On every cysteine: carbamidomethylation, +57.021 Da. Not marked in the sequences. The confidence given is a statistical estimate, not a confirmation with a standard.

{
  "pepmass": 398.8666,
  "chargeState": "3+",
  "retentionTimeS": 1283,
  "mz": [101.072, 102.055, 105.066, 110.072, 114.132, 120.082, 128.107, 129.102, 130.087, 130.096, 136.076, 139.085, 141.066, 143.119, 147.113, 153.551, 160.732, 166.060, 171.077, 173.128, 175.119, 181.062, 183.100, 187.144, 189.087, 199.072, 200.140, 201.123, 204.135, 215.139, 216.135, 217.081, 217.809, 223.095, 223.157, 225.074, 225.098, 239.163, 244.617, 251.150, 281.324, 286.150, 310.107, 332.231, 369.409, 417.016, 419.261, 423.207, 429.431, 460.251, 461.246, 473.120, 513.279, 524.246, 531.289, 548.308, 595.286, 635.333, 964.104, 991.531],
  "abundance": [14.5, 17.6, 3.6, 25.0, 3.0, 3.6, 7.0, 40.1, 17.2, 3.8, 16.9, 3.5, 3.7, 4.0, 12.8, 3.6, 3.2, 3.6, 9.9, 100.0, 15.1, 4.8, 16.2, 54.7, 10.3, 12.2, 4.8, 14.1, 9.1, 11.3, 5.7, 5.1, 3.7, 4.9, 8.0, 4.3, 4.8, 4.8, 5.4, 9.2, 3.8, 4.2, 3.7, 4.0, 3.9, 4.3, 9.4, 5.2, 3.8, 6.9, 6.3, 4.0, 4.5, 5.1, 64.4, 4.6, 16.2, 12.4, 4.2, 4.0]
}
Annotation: 147.113 -> y1, 204.135 -> y2, 332.231 -> y3, 419.261 -> y4, 548.308 -> y5, 635.333 -> y6, 215.139 -> b2, 129.102 -> y1-H2O, 130.087 -> y1-NH3, 187.144 -> a2, 102.055 -> imm(E)
Peptide candidates:
- TLESESESKGK (confidence 99%)
PTMs: none
Formula: C48H83N13O22
Monoisotopic mass: 1193.5776 Da
Backbone bonds with an ion: 7 of 10
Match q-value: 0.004
Order not fixed by the main ion series: T1-L2, E3-E5

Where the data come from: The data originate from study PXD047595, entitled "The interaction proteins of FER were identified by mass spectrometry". Organism of origin: Arabidopsis thaliana. The sample: genotype: FER-GFP transgenic; treatment: FER-GFP pull-down. Proteolysis: trypsin. The instrument in this experiment was Q Exactive Plus; ions were fragmented by HCD.